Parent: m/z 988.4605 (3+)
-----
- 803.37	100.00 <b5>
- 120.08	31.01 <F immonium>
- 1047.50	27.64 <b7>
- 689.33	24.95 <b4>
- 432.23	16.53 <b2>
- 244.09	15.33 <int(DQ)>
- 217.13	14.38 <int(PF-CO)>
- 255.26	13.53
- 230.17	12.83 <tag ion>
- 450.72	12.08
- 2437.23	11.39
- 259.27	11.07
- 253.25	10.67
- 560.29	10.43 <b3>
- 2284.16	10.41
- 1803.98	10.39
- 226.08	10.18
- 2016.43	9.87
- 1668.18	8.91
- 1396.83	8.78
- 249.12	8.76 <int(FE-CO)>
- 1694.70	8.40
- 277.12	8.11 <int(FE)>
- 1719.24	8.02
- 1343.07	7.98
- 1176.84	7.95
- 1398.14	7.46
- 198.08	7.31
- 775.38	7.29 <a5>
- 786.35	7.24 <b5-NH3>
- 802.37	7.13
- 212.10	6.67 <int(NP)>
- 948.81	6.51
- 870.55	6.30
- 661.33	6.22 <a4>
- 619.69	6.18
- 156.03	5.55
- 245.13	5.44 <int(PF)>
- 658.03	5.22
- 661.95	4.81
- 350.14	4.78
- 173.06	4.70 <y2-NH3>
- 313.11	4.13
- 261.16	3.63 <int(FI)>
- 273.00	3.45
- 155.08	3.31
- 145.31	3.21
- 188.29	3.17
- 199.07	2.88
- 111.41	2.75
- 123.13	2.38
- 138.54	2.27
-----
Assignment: (tmt)-SDQENPFIFESNQFQTLFENENG
Probability correct: 0.60
Neutral mass: 2962.360 Da

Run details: The specimen is from Lathyrus oleraceus subsp. oleraceus. Sample details: material: seed protein isolate. Digestion: trypsin. Recorded on Q Exactive.